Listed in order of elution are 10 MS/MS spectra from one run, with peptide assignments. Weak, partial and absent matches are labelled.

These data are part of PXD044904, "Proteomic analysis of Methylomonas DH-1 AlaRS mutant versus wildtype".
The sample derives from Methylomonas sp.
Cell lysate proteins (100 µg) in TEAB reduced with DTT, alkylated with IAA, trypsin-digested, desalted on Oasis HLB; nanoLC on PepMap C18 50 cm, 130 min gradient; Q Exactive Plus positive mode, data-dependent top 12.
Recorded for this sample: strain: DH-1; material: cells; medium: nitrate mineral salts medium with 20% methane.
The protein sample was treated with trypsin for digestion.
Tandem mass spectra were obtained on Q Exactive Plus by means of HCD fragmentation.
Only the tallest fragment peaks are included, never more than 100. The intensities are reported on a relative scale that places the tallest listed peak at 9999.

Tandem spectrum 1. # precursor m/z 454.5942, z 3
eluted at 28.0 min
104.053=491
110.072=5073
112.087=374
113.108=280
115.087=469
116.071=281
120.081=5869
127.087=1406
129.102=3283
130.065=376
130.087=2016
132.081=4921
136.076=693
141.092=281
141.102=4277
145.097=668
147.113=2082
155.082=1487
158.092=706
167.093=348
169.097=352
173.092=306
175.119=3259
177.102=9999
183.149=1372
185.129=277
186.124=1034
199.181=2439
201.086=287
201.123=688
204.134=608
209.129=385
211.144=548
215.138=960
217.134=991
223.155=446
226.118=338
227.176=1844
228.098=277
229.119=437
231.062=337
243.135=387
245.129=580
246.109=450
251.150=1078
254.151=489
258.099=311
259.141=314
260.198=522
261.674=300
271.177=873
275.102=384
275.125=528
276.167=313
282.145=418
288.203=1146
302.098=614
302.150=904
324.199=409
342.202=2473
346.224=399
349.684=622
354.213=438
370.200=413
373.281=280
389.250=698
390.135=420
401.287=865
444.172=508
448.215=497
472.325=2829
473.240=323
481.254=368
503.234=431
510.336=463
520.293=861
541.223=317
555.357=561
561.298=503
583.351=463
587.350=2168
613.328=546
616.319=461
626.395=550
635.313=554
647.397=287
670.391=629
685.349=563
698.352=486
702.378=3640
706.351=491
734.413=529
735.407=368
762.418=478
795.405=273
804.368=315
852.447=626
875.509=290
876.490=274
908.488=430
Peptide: [Carbamidomethyl]-KGPFIDHHLLK - tentative; alternatively K[Carbamidomethyl]GPFIDHHLLK - speculative
The peaks do not settle the modification site.
Fragment matches (first sequence):
- 110.072: imm H
- 120.081: imm F
- 129.102: y1-18
- 130.087: y1-17
- 147.113: y1
- 186.124: b1
- 226.118: b2-17
- 260.198: y2
- 302.150: int(GPF)
- 324.199: y5^2+
- 349.684: b6-17^2+
- 373.281: y3
- 473.240: int(PFID)
- 503.234: int(IDHH)
- 510.336: y4
- 647.397: y5
- 698.352: b6-17
- 762.418: y6
- 852.447: b7
- 875.509: y7

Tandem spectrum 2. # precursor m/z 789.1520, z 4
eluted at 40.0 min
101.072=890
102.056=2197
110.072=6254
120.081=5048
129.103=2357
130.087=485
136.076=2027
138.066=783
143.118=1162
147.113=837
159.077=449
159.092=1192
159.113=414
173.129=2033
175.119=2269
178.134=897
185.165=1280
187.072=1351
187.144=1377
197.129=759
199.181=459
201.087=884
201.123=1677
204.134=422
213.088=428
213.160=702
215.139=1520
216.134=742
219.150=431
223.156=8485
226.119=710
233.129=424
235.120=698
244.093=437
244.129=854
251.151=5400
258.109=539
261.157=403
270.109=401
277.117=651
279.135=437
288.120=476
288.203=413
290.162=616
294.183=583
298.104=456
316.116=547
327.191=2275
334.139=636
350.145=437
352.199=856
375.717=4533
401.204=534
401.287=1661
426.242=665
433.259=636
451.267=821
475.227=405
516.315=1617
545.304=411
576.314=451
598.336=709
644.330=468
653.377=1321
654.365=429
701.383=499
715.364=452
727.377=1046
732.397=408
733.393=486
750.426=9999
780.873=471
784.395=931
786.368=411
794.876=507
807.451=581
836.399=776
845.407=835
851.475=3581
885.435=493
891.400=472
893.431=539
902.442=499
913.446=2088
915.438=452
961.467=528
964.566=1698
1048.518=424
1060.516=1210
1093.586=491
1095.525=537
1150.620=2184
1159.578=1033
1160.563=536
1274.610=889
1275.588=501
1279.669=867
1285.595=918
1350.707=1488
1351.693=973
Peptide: HITVFEGEFVDKGETIAEGELTPHDILR with an M+1 precursor - firm
Calculated monoisotopic mass: 3151.5826 Da
Stretches of unproven order: H1-I2, K12-T15, G19-E20
Fragment matches:
- 102.056: imm E
- 110.072: imm H
- 120.081: imm F
- 159.077: int(EG-28)
- 173.129: int(TV-28)
- 175.119: y1
- 187.072: int(EG)
- 187.144: int(IT-28)
- 197.129: int(IT-18)
- 201.087: int(AE)
- 201.123: int(TV)
- 215.139: int(IT)
- 216.134: int(DK-28)
- 223.156: a2
- 235.120: int(PH)
- 244.129: int(DK)
- 251.151: b2
- 258.109: int(AEG)
- 270.109: int(GET-18)
- 277.117: int(FE)
- 288.120: int(GET)
- 288.203: y2
- 298.104: int(EGE-18)
- 316.116: int(EGE)
- 327.191: y5^2+
- 334.139: int(FEG)
- 350.145: int(PHD)
- 352.199: b3
- 375.717: y6^2+
- 401.204: int(GETI)
- 401.287: y3
- 426.242: y7^2+
- 433.259: b4-18
- 451.267: b4
- 516.315: y4
- 576.314: int(PHDIL)
- 598.336: b5
- 653.377: y5
- 727.377: b6
- 732.397: y13^2+
- 733.393: y6-17
- 750.426: y6
- 784.395: b7
- 786.368: b14-17^2+
- 836.399: b15-18^2+
- 845.407: b15^2+
- 851.475: y7
- 893.431: b16-17^2+
- 913.446: b8
- 964.566: y8
- 1060.516: b9
- 1150.620: y10
- 1159.578: b10
- 1274.610: b11
- 1279.669: y11
- 1350.707: y12

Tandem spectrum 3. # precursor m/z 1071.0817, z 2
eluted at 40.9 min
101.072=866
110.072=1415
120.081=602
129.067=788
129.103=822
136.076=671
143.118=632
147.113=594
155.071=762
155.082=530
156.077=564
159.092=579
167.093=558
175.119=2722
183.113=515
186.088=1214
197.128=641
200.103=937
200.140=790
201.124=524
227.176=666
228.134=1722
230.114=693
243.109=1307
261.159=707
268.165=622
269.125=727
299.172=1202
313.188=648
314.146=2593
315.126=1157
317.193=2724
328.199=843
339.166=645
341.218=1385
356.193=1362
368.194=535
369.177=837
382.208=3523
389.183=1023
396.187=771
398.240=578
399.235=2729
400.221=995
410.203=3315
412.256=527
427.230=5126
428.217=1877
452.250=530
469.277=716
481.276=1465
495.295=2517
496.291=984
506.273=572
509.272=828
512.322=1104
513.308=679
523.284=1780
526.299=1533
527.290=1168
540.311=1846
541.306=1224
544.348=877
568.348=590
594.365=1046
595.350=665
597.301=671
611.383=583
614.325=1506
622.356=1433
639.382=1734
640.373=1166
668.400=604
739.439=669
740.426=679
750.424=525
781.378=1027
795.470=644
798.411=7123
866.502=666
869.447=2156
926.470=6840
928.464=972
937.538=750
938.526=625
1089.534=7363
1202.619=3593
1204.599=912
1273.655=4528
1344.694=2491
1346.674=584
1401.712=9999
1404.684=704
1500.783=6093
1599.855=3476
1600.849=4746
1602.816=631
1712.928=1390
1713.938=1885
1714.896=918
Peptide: AGANIIVVGAAIYGAPSPAEAAR with an M+2 precursor - firm
Calculated monoisotopic mass: 2138.1484 Da
Stretches of unproven order: A1-G2, P16-S17, P18-E20
Fragment matches:
- 101.072: a2
- 129.067: b2
- 136.076: imm Y
- 175.119: y1
- 186.088: int(AN)
- 200.103: b3
- 200.140: int(NI-28)
- 227.176: int(II)
- 228.134: int(NI)
- 243.109: int(GAN)
- 299.172: int(ANI)
- 313.188: int(GAAI)
- 314.146: b4
- 317.193: y3
- 341.218: int(NII)
- 356.193: int(GANI)
- 369.177: int(PAEA)
- 389.183: int(YGAP)
- 399.235: a5
- 410.203: b5-17
- 412.256: int(ANII)
- 427.230: b5
- 512.322: a6
- 523.284: b6-17
- 540.311: b6
- 597.301: y6-17
- 614.325: y6
- 622.356: b7-17
- 639.382: b7
- 781.378: y8-17
- 795.470: b9
- 798.411: y8
- 866.502: b10
- 869.447: y9
- 926.470: y10
- 937.538: b11
- 1089.534: y11
- 1202.619: y12
- 1273.655: y13
- 1344.694: y14
- 1401.712: y15
- 1500.783: y16
- 1599.855: y17
- 1600.849: y17 iso1
- 1712.928: y18
- 1713.938: y18 iso1

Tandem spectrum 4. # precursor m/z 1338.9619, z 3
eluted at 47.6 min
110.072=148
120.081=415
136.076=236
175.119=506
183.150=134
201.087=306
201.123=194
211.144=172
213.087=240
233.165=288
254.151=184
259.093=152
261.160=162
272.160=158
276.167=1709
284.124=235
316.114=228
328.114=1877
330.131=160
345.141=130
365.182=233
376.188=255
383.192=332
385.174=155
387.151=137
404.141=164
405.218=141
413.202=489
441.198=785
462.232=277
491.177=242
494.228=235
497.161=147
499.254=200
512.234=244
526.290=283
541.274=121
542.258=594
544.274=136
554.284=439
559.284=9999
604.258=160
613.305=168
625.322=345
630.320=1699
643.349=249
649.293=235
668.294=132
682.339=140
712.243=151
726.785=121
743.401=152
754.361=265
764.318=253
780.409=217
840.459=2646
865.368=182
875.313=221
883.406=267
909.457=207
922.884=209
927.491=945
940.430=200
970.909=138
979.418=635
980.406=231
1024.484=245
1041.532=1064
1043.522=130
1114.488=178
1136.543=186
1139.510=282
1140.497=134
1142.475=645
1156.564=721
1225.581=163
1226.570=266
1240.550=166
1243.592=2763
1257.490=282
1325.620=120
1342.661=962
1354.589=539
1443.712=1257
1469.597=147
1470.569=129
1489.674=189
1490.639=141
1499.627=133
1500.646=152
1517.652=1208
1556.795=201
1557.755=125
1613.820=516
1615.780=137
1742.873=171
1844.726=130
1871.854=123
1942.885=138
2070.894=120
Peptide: FLDPAVHEDDTNYPDDLLAEEGLTVSDNSPLAPGETR with an M+2 precursor - firm
Calculated monoisotopic mass: 4011.8498 Da
Stretches of unproven order: F1-L2, P4-A5, P14-D15, L18-E20, G34-E35
Fragment matches:
- 110.072: imm H
- 120.081: imm F
- 136.076: imm Y
- 175.119: y1
- 183.150: int(PL-28)
- 201.087: int(AE)
- 201.123: int(TV)
- 211.144: int(PL)
- 213.087: int(DP)
- 233.165: a2
- 254.151: int(GLT-18)
- 259.093: int(EE)
- 261.160: b2
- 272.160: int(GLT)
- 276.167: y2
- 284.124: int(DPA)
- 316.114: int(EEG)
- 328.114: int(PDD)
- 330.131: int(AEE)
- 376.188: b3
- 383.192: int(DPAV)
- 385.174: int(PGET)
- 387.151: int(AEEG)
- 404.141: int(SDNS)
- 441.198: int(PDDL)
- 462.232: y4
- 491.177: int(YPDD)
- 497.161: int(HEDD)
- 541.274: y5-18
- 542.258: y5-17
- 544.274: b5
- 554.284: int(PDDLL)
- 559.284: y5
- 625.322: int(PDDLLA)
- 630.320: y6
- 643.349: b6
- 649.293: int(PAVHED)
- 743.401: y7
- 780.409: b7
- 840.459: y8
- 865.368: b15^2+
- 909.457: b8
- 922.884: b16^2+
- 927.491: y9
- 970.909: b17-17^2+
- 979.418: b17^2+
- 1024.484: b9
- 1041.532: y10
- 1139.510: b10
- 1156.564: y11
- 1225.581: y12-18
- 1226.570: y12-17
- 1240.550: b11
- 1243.592: y12
- 1325.620: y13-17
- 1342.661: y13
- 1354.589: b12
- 1443.712: y14
- 1499.627: b13-18
- 1500.646: b13-17
- 1517.652: b13
- 1556.795: y15
- 1613.820: y16
- 1742.873: y17

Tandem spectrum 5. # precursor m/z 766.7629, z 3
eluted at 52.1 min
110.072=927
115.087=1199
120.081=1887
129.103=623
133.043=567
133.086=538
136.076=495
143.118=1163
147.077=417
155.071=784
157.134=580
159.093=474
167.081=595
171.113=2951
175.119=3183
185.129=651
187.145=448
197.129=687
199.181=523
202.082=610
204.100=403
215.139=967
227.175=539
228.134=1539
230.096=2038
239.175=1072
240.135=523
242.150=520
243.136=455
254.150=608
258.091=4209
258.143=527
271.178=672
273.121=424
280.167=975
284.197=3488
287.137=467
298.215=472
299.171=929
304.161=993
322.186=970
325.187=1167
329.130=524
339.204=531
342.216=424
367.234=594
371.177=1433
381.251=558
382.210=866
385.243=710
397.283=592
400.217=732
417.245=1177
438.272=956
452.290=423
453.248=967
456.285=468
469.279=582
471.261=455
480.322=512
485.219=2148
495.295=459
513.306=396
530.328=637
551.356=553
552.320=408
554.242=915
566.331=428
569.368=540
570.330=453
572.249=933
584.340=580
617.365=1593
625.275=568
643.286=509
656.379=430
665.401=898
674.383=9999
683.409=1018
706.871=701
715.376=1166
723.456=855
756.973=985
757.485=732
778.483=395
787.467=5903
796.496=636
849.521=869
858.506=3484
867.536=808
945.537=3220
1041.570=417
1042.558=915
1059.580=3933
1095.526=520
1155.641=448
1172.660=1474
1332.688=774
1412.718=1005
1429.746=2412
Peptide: VAILTAGGLAPC[Carbamidomethyl]LNSAIGSLIER with an M+2 precursor - firm
Calculated monoisotopic mass: 2295.2621 Da
Stretches of unproven order: V1-A2, T5-A6
Fragment matches:
- 133.043: imm C(cam)
- 143.118: a2
- 157.134: int(AI-28)
- 171.113: b2
- 175.119: y1
- 185.129: int(AI)
- 187.145: int(LT-28)
- 197.129: int(LT-18)
- 199.181: int(IL-28)
- 202.082: int(NS)
- 215.139: int(LT)
- 227.175: int(IL)
- 228.134: int(LN)
- 230.096: int(PC[Carbamidomethyl]-28)
- 240.135: int(IGS-18)
- 242.150: int(GLA)
- 243.136: int(IE)
- 258.091: int(PC[Carbamidomethyl])
- 258.143: int(IGS)
- 273.121: int(NSA)
- 284.197: b3
- 287.137: y2-17
- 298.215: int(AIL)
- 299.171: int(AGGL)
- 304.161: y2
- 329.130: int(APC[Carbamidomethyl])
- 339.204: int(GLAP)
- 371.177: int(PC[Carbamidomethyl]L)
- 397.283: b4
- 400.217: y3-17
- 417.245: y3
- 480.322: b5-18
- 485.219: int(PC[Carbamidomethyl]LN)
- 513.306: y4-17
- 530.328: y4
- 551.356: b6-18
- 569.368: b6
- 572.249: int(PC[Carbamidomethyl]LNS)
- 617.365: y5
- 643.286: int(PC[Carbamidomethyl]LNSA)
- 656.379: y6-18
- 665.401: b8-18
- 674.383: y6
- 683.409: b8
- 706.871: y13-17^2+
- 715.376: y13^2+
- 778.483: b9-18
- 787.467: y7
- 796.496: b9
- 849.521: b10-18
- 858.506: y8
- 867.536: b10
- 945.537: y9
- 1041.570: y10-18
- 1042.558: y10-17
- 1059.580: y10
- 1155.641: y11-17
- 1172.660: y11
- 1332.688: y12
- 1412.718: y13-17
- 1429.746: y13

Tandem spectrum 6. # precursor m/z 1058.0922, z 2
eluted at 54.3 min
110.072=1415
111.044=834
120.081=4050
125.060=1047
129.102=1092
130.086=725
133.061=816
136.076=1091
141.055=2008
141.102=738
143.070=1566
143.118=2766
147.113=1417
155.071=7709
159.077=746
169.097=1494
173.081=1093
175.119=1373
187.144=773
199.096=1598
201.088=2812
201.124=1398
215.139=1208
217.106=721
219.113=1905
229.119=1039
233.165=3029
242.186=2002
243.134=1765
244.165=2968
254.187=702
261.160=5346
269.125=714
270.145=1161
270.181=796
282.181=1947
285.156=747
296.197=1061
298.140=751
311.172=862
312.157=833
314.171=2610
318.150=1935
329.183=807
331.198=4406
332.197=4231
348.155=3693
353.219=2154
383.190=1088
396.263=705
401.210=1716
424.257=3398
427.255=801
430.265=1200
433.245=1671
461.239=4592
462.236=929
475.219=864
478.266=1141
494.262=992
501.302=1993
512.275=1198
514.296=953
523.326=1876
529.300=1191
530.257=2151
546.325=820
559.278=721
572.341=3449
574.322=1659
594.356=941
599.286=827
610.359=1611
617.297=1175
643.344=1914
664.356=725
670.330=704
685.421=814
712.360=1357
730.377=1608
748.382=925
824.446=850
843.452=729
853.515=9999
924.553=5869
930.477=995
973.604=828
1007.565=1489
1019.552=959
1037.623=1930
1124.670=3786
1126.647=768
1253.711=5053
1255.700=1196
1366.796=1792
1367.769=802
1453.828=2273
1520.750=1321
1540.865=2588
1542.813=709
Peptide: LFAELSSIESLAPAIAAVSPK with an M+1 precursor - firm
Calculated monoisotopic mass: 2113.1671 Da
Stretches of unproven order: L1-F2, S10-L11, P13-A14
Fragment matches:
- 120.081: imm F
- 129.102: y1-18
- 130.086: y1-17
- 141.102: int(AP-28)
- 147.113: y1
- 169.097: int(AP)
- 201.088: int(AE)
- 201.124: int(LS)
- 215.139: int(EL-28)
- 219.113: int(FA)
- 233.165: a2
- 243.134: int(EL)
- 244.165: y2
- 261.160: b2
- 282.181: int(LAP)
- 314.171: y3-17
- 329.183: int(AAVS)
- 331.198: y3
- 332.197: b3
- 348.155: int(FAE)
- 353.219: int(LAPA)
- 424.257: int(PAIAA)
- 430.265: y4
- 433.245: a4
- 461.239: b4
- 501.302: y5
- 523.326: int(PAIAAV)
- 546.325: a5
- 572.341: y6
- 574.322: b5
- 643.344: b6-18
- 685.421: y7
- 730.377: b7-18
- 748.382: b7
- 843.452: b8-18
- 853.515: y9
- 924.553: y10
- 1124.670: y12
- 1253.711: y13
- 1366.796: y14
- 1453.828: y15
- 1540.865: y16

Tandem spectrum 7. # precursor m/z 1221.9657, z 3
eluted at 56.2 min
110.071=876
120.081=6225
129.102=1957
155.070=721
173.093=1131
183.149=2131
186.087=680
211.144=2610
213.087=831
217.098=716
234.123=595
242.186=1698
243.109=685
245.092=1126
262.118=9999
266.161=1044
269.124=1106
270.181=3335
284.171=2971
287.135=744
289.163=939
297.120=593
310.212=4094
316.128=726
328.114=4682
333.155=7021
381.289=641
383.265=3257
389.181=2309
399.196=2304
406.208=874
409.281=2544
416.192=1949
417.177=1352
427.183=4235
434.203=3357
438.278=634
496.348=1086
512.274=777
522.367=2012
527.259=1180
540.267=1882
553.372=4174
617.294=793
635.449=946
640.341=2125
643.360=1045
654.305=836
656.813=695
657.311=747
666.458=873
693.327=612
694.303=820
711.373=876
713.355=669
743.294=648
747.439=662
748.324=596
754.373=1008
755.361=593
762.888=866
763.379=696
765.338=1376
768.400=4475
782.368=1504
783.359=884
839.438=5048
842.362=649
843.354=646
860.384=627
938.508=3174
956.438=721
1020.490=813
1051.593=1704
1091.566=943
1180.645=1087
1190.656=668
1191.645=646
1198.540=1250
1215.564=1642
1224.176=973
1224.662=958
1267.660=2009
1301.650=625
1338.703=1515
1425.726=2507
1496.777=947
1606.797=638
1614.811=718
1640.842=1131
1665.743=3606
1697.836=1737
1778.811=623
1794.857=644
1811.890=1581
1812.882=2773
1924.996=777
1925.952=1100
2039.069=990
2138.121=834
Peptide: FNATPDDVINGAPIVVLIN[Deamidated]GGSASASEIVAGALQDHK with an M+2 precursor - good
Calculated monoisotopic mass: 3660.8635 Da
Stretches of unproven order: F1-N2, P5-V8, I9-A12, P13-I14, G21-S22, A23-S24, H36-K37
Fragment matches:
- 110.071: imm H
- 120.081: imm F
- 129.102: y1-18
- 173.093: int(AT)
- 183.149: int(PI-28)
- 186.087: int(NA)
- 211.144: int(PI)
- 213.087: int(PD)
- 234.123: a2
- 243.109: int(NGA)
- 245.092: b2-17
- 262.118: b2
- 266.161: y2-18
- 269.124: int(NAT-18)
- 284.171: y2
- 287.135: int(NAT)
- 310.212: int(PIV)
- 316.128: b3-17
- 328.114: int(PDD)
- 333.155: b3
- 399.196: y3
- 406.208: a4
- 409.281: int(PIVV)
- 416.192: b4-18
- 417.177: b4-17
- 427.183: int(PDDV)
- 434.203: b4
- 522.367: int(PIVVL)
- 527.259: y4
- 540.267: int(PDDVI)
- 635.449: int(PIVVLI)
- 640.341: y5
- 711.373: y6
- 743.294: b7-18
- 768.400: y7
- 839.438: y8
- 842.362: b8-18
- 843.354: b8-17
- 860.384: b8
- 938.508: y9
- 956.438: b9-17
- 1051.593: y10
- 1180.645: y11
- 1198.540: b12-17
- 1215.564: b12
- 1224.176: y25^2+
- 1267.660: y12
- 1338.703: y13
- 1425.726: b14
- 1496.777: y15
- 1606.797: b16-17
- 1614.811: y33^2+
- 1640.842: y17
- 1697.836: y18
- 1794.857: y19-18
- 1812.882: y19
- 1925.952: y20
- 2039.069: y21
- 2138.121: y22

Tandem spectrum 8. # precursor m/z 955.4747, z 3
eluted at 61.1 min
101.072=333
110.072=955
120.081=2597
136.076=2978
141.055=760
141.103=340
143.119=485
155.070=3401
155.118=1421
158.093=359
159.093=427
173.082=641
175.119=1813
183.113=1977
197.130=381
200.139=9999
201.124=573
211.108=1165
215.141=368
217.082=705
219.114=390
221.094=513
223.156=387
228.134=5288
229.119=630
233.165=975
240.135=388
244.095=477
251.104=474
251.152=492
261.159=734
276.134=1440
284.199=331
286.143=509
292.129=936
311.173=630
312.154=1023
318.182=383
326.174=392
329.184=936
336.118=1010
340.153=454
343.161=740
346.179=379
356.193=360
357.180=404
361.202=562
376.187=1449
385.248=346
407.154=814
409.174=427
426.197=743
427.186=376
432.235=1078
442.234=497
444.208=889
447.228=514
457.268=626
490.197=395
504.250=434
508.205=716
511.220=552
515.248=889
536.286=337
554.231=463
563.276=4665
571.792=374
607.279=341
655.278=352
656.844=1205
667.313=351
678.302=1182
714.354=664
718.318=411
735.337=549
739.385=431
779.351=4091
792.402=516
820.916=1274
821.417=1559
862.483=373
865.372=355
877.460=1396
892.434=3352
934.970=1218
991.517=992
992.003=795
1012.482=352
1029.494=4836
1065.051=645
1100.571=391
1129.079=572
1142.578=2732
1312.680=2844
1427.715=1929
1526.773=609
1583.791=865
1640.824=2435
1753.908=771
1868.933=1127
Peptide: NLTDYGAFIDLGGVDGLLHITDMAWR with an M+1 precursor - firm
Calculated monoisotopic mass: 2862.4011 Da
Stretches of unproven order: N1-L2, G16-L17
Fragment matches:
- 110.072: imm H
- 120.081: imm F
- 136.076: imm Y
- 158.093: y1-17
- 159.093: imm W
- 175.119: y1
- 197.130: int(LT-18)
- 200.139: a2
- 201.124: int(ID-28)
- 211.108: b2-17
- 215.141: int(LT)
- 217.082: int(TD)
- 219.114: int(AF)
- 221.094: int(YG)
- 223.156: int(LH-28)
- 228.134: b2
- 229.119: int(ID)
- 233.165: int(FI-28)
- 251.152: int(LH)
- 261.159: int(FI)
- 276.134: int(GAF)
- 284.199: int(GLL)
- 292.129: int(YGA)
- 311.173: b3-18
- 312.154: b3-17
- 329.184: b3
- 336.118: int(DYG)
- 343.161: int(DLGG)
- 361.202: y2
- 376.187: int(FID)
- 407.154: int(DYGA)
- 426.197: b4-18
- 427.186: b4-17
- 432.235: y3
- 444.208: b4
- 447.228: int(AFID)
- 515.248: y8^2+
- 563.276: y4
- 571.792: y9^2+
- 607.279: b5
- 656.844: y11^2+
- 678.302: y5
- 714.354: y12^2+
- 735.337: b7
- 779.351: y6
- 792.402: y14^2+
- 820.916: y15^2+
- 821.417: y15^2+ iso1
- 865.372: b8-17
- 877.460: y16^2+
- 892.434: y7
- 934.970: y17^2+
- 991.517: y18^2+
- 1029.494: y8
- 1065.051: y19^2+
- 1100.571: y20^2+
- 1129.079: y21^2+
- 1142.578: y9
- 1312.680: y11
- 1427.715: y12
- 1526.773: y13
- 1583.791: y14
- 1640.824: y15
- 1753.908: y16
- 1868.933: y17

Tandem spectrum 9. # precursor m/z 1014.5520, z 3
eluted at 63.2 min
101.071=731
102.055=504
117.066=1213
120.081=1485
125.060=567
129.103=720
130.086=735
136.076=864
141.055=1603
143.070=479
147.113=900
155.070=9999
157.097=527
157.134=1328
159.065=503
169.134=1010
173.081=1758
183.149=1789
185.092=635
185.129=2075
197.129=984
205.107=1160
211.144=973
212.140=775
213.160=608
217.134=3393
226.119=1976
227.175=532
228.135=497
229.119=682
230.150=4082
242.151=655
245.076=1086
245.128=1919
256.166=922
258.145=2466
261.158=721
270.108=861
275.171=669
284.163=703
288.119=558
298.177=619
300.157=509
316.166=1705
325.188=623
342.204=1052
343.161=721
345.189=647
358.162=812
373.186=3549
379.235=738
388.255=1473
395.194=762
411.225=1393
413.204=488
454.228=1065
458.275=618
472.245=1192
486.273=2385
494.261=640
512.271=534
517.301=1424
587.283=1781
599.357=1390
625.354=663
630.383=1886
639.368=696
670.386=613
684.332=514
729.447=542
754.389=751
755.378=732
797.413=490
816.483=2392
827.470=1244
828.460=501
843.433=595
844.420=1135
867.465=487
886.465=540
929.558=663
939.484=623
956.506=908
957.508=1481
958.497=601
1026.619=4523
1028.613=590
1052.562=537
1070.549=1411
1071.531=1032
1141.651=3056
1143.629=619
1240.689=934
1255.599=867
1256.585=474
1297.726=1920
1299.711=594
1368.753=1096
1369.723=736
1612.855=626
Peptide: ALASEPQFILLDEPFAGVDPISVLELQK with an M+2 precursor - firm
Calculated monoisotopic mass: 3038.6216 Da
Stretches of unproven order: A1-L2, S4-E5, P6-F8, L10-A16, G17-V18
Fragment matches:
- 101.071: imm Q
- 102.055: imm E
- 120.081: imm F
- 129.103: y1-18
- 130.086: y1-17
- 147.113: y1
- 157.134: a2
- 185.129: b2
- 228.135: int(AGV)
- 256.166: b3
- 258.145: y2-17
- 270.108: int(ASE-18)
- 275.171: y2
- 288.119: int(ASE)
- 298.177: int(PIS)
- 316.166: int(PFA)
- 325.188: b4-18
- 342.204: int(LLD)
- 343.161: int(AGVD)
- 358.162: int(LDE)
- 373.186: int(PQF)
- 388.255: y3
- 413.204: int(DPIS)
- 454.228: b5-18
- 472.245: b5
- 486.273: int(PQFI)
- 517.301: y4
- 587.283: int(PFAGVD)
- 599.357: int(PQFIL)
- 630.383: y5
- 639.368: int(PISVLE)
- 729.447: y6
- 816.483: y7
- 844.420: b8
- 929.558: y8
- 939.484: b9-18
- 957.508: b9
- 1026.619: y9
- 1141.651: y10
- 1297.726: y12

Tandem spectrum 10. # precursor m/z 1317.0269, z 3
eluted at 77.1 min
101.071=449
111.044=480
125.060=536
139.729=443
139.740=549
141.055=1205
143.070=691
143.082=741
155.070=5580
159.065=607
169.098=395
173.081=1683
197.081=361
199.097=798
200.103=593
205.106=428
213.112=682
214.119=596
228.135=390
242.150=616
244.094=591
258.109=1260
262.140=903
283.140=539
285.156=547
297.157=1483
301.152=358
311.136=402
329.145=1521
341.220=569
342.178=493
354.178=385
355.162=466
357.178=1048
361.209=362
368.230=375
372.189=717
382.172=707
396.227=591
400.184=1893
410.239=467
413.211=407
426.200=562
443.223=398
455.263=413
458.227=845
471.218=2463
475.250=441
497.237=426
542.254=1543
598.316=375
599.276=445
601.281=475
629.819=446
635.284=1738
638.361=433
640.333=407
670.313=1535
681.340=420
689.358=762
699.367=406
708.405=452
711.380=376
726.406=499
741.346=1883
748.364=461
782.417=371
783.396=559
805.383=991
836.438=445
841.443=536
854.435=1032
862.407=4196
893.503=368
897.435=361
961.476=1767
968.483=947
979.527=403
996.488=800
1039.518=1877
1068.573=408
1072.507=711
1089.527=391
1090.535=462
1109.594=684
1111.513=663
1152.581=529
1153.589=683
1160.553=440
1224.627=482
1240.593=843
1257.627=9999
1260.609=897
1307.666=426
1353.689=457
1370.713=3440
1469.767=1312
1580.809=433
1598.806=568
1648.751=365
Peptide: ADAAAAAQALNALATALAAQTLQDLQ[Deamidated]VLPAQVGGLC[Carbamidomethyl]NVDK with an M+2 precursor - tentative; alternatively ADAAAAAQALNALATALAAQTLQDLQVLPAQVGGLC[Carbamidomethyl]NVDK with an M+3 precursor - speculative; alternatively ADAAAAAQALNALATALAAQ[Deamidated]TLQDLQVLPAQVGGLC[Carbamidomethyl]NVDK with an M+2 precursor - speculative; alternatively ADAAAAAQALNALATALAAQTLQ[Deamidated]DLQVLPAQVGGLC[Carbamidomethyl]NVDK with an M+2 precursor - speculative
The 1 Da shift has two readings: isotope or deamidation.
Fragment matches (first sequence):
- 101.071: imm Q
- 143.082: int(AA)
- 169.098: int(PA)
- 200.103: int(AQ)
- 214.119: int(NV)
- 228.135: int(LN)
- 242.150: int(LQ)
- 244.094: int(QD)
- 258.109: b3
- 262.140: y2
- 285.156: int(QVG)
- 297.157: int(PAQ)
- 301.152: a4
- 311.136: b4-18
- 329.145: b4
- 342.178: int(AAAQ)
- 357.178: int(LQD)
- 361.209: y3
- 372.189: a5
- 382.172: b5-18
- 400.184: b5
- 410.239: int(LPAQ)
- 443.223: a6
- 458.227: y4-17
- 471.218: b6
- 475.250: y4
- 542.254: b7
- 635.284: y5
- 670.313: b8
- 741.346: b9
- 748.364: y6
- 805.383: y7
- 836.438: b10-18
- 854.435: b10
- 862.407: y8
- 961.476: y9
- 968.483: b11
- 1039.518: b12
- 1072.507: y10-17
- 1089.527: y10
- 1090.535: y10 iso1
- 1152.581: b13
- 1153.589: b13 iso1
- 1160.553: y11
- 1240.593: y12-17
- 1257.627: y12
- 1307.666: b15-17
- 1353.689: y13-17
- 1370.713: y13
- 1469.767: y14
- 1580.809: y15-18
- 1598.806: y15